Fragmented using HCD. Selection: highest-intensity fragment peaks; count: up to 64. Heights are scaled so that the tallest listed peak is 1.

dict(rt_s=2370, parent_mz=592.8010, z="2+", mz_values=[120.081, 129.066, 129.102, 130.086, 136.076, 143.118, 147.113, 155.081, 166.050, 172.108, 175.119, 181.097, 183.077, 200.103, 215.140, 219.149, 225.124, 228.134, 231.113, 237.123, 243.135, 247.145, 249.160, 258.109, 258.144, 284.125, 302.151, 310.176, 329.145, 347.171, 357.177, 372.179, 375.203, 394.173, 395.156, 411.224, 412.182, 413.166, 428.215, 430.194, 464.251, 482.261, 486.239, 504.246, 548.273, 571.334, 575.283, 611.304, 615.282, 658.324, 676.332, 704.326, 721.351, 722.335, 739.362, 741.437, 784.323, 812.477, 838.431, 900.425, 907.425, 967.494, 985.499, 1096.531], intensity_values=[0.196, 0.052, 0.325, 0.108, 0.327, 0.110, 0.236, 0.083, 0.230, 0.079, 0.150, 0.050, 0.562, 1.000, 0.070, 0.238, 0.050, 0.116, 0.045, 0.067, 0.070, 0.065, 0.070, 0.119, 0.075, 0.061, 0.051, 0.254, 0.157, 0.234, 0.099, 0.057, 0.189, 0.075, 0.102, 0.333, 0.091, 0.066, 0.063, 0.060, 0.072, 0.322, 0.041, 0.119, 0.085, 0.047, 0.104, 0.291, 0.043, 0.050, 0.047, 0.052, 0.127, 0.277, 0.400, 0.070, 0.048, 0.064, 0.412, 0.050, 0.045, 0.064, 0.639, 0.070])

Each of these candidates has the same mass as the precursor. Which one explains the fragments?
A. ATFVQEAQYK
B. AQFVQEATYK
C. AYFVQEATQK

AQFVQEATYK (B). Matching b and y ions: 3 for A, 10 for B and 1 for C.

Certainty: 0.99
Explained peaks:
200.103	b2
985.499	y8
183.077	b2-NH3
838.431	y7
739.362	y6
411.224	y3
136.076	imm(Y)
129.102	y1-H2O
482.261	y4
611.304	y5
722.335	y6-NH3
310.176	y2
219.149	int FV-CO
147.113	y1
347.171	b3
120.081	imm(F)
375.203	int QFV
329.145	int QEA
721.351	y6-H2O
504.246	int FVQE
258.109	int QE
228.134	int VQ
130.086	y1-NH3
357.177	int VQE
548.273	y9-H2O++
172.108	a2
464.251	y4-H2O
1096.531	y9-NH3
247.145	int FV
967.494	y8-H2O
428.215	int VQEA
430.194	int QEAT